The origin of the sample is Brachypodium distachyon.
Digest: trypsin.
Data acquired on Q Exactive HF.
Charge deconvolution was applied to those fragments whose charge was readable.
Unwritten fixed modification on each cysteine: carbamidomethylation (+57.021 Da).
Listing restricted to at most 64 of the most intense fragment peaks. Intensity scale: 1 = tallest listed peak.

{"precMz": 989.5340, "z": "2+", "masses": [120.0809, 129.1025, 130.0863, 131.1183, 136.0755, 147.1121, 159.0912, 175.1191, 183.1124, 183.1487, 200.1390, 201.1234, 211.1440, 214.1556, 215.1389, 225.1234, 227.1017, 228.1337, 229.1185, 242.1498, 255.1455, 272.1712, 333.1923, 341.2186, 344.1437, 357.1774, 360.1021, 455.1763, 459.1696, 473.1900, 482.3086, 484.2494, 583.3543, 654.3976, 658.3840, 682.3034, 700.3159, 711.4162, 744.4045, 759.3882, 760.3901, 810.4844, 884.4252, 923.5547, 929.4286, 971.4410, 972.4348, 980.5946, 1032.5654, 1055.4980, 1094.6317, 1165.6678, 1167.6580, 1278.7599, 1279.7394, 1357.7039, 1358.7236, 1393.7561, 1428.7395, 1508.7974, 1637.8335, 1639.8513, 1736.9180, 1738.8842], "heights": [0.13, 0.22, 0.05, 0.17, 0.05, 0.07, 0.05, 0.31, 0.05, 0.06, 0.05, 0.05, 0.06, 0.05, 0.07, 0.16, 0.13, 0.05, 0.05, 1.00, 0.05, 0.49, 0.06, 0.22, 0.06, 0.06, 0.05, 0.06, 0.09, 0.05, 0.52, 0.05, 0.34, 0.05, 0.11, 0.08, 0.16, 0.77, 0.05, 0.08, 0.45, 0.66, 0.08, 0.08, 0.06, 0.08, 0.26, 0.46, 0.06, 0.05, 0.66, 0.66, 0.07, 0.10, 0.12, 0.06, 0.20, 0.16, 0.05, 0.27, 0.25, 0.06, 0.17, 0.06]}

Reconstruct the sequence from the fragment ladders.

The uncharged mass of the precursor at m/z 989.5340 (2+) is 1977.053 Da.

Series: y; read from: C-terminus; start: water plus a proton (19.018):
y1 175.1191: +156.1013 = R
y2 272.1712: +97.0521 = P
y4 482.3086: +210.1374 = a gap that may be L/I + P (this step gives no order)
y5 583.3543: +101.0457 = T
y6 654.3976: +71.0433 = A
y7 711.4162: +57.0186 = G
y8 810.4844: +99.0682 = V
y10 980.5946: +170.1102 = a gap that may be A + V, or G + L/I (this step gives no order)
y11 1094.6317: +114.0371 = N
y12 1165.6678: +71.0361 = A
y13 1278.7599: +113.0921 = L/I
y15 1508.7974: +230.0375 = a mass that would fit D + D
y16 1637.8335: +129.0361 = E
y17 1736.9180: +99.0845 = V
Remaining mass between the last y ion and MH+: 241.14 = a gap that may be L/I + Q (this step gives no order)

b series, read from the N-terminus, beginning at a proton (1.007):
b2 242.1498: +241.1425 = a gap that may be L/I + Q (this step gives no order)
b3 341.2186: +99.0688 = V
b 700.3159: +359.0973 = residues not identified by this step
b 884.4252: +184.1093 = a gap that may be A + L/I (this step gives no order)
b 1055.4980: +171.0728 = a gap that may be G + N (this step gives no order)

Given the precursor mass, the b ion at 1055.4980 and the y ion at 980.5946 break bonds that are 57.02 apart: G
Given the precursor mass, the b ion at 1055.4980 and the y ion at 810.4844 break bonds that are 113.09 apart: L/I

Reading, N- to C-terminus: (241.1425 Da)VE(230.0375 Da)LANGLVGAT(210.1374 Da)PR (unresolved stretches are given as masses). Each L may be isoleucine.

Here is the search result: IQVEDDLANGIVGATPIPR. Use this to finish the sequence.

Gap 241.1425 -> IQ (241.143)
Gap 230.0375 -> DD (230.054)
Gap 210.1374 -> PI (210.137)
Total: 1977.053 Da calculated, 1977.053 Da from the precursor.

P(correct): 0.99
Peak identities:
175.1191 → y1+
183.1487 → int. PI-CO
200.1390 → int. QV-CO
201.1234 → int. VE-CO
211.1440 → int. PI
214.1556 → a2+
225.1234 → b2-NH3+
228.1337 → int. QV
229.1185 → int. VE
242.1498 → b2+
255.1455 → y2-NH3+
272.1712 → y2+
341.2186 → b3+
344.1437 → int. VED
357.1774 → int. QVE
360.1021 → int. EDD
459.1696 → int. VEDD
473.1900 → int. EDDL
482.3086 → y4+
583.3543 → y5+
654.3976 → y6+
682.3034 → b6-H2O+
700.3159 → b6+
711.4162 → y7+
810.4844 → y8+
884.4252 → b8+
980.5946 → y10+
1055.4980 → b10+
1094.6317 → y11+
1165.6678 → y12+
1278.7599 → y13+
1508.7974 → y15+
1637.8335 → y16+
1736.9180 → y17+